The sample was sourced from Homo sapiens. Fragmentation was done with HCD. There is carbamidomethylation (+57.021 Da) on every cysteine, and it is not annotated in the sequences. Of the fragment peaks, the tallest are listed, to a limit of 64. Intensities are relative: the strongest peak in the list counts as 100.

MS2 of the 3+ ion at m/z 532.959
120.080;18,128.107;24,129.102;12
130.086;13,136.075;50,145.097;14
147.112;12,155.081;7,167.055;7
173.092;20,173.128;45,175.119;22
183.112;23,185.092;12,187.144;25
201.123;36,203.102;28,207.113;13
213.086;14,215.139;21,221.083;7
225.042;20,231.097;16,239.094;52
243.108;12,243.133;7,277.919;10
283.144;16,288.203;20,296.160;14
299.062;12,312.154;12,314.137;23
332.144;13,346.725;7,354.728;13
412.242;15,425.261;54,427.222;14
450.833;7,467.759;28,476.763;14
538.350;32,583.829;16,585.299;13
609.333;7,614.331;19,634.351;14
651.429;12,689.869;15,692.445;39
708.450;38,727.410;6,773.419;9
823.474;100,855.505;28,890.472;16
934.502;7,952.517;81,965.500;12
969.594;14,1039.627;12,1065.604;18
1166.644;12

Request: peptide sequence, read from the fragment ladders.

A neutral mass of 1595.855 Da follows from the precursor at m/z 532.959 with charge 3+.

y ladder from the C-terminus, baseline water + proton = 19.018:
y1 175.119: +156.101 = R
y2 288.203: +113.084 = L/I
y3 425.261: +137.058 = H
y4 538.350: +113.089 = L/I
y5 651.429: +113.079 = L/I
y6 708.450: +57.021 = G
y7 823.474: +115.024 = perhaps D
y8 952.517: +129.043 = E
y9 1065.604: +113.087 = L/I
y10 1166.644: +101.040 = T
MH+ exceeds the last y ion by 430.22, corresponding to an open gap

Reading, N- to C-terminus: (430.22 Da)TLE(115.024 Da)GLLHLR (unresolved stretches are given as masses). L stands for leucine or isoleucine, which have the same mass.

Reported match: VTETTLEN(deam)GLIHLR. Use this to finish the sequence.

430.22: VTET, 430.206 by calculation
115.024: N(deam), 115.027 by calculation
The whole peptide comes to 1595.852 Da, against 1595.855 measured.

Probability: 0.99
Assignments: {"y7": 823.474, "y8": 952.517, "y3": 425.261, "a2": 173.128, "y6": 708.450, "b2": 201.123, "y4": 538.350, "TT internal": 203.102, "y8-H2O++": 467.759, "TL-CO internal": 187.144, "b2-H2O": 183.112, "y1": 175.119, "TL internal": 215.139, "y2": 288.203, "y9": 1065.604, "y10++": 583.829, "TE internal": 231.097, "y7++": 412.242, "y12-H2O++": 689.869, "y11++": 634.351, "y8++": 476.763, "TE-H2O internal": 213.086, "y6++": 354.728, "TET internal": 332.144, "y5": 651.429, "y10": 1166.644, "b3-H2O": 312.154, "TT-H2O internal": 185.092, "y8-H2O": 934.502, "LE internal": 243.133}